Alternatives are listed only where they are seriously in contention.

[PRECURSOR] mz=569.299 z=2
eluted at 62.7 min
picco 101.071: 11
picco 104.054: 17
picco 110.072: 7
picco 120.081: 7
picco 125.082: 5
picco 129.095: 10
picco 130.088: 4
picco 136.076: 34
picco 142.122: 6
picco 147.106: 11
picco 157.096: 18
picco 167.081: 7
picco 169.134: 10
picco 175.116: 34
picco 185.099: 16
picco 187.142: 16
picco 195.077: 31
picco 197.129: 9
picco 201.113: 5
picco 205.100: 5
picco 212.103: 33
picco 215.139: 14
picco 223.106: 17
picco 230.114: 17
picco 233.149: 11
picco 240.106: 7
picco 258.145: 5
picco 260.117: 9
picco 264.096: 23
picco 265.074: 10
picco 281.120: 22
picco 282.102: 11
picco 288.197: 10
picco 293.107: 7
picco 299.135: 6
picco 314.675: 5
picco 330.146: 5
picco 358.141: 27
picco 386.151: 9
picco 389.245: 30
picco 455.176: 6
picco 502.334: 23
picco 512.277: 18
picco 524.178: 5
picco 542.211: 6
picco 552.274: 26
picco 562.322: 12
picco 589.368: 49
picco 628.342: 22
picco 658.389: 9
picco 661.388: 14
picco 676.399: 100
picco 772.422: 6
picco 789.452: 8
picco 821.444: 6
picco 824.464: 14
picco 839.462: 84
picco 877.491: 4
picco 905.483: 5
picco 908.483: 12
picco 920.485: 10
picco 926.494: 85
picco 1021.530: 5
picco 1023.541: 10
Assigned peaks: 175.116 y1 +R, 502.334 y4 +LTI, 589.368 y5 +S, 676.399 y6 +S, 839.462 y7 +Y, 926.494 y8 +S, 1023.541 y9 +P, 512.277 y9²⁺, 212.103 b2 +NP, 299.135 b3 +S, 658.389 y6-H2O, 821.444 y7-H2O, 908.483 y8-H2O, 195.077 b2-NH3, 197.129 LT-H2O internal, 215.139 LT internal, 136.076 immonium Y
Call: NPSYSSLTIR
Est. probability: 0.99
Mods: none | Molecular formula: C49H80N14O17 | Theoretical neutral mass: 1136.5826 Da | Share of listed intensity explained: 52% | Cleavages seen: 7 of 9 | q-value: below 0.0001 | Precursor neutral mass: 1136.583 Da | Stretches of unproven order: L7-I9

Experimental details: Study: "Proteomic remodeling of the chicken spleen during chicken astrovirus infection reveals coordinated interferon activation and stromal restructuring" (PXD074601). Source species: Gallus gallus. Spleen homogenized in SDS buffer, FASP digestion with trypsin/LysC after TCEP reduction and MMTS alkylation; nanoAcquity UPLC RP-18 160 min gradient, Q Exactive, data-dependent top-12 MS/MS, label-free quantification. Recorded for this sample: strain: specific-pathogen-free White Leghorn; material: spleen; time: 4 days post-infection. Peptides were produced with trypsin as the protease. Source instrument: Q Exactive.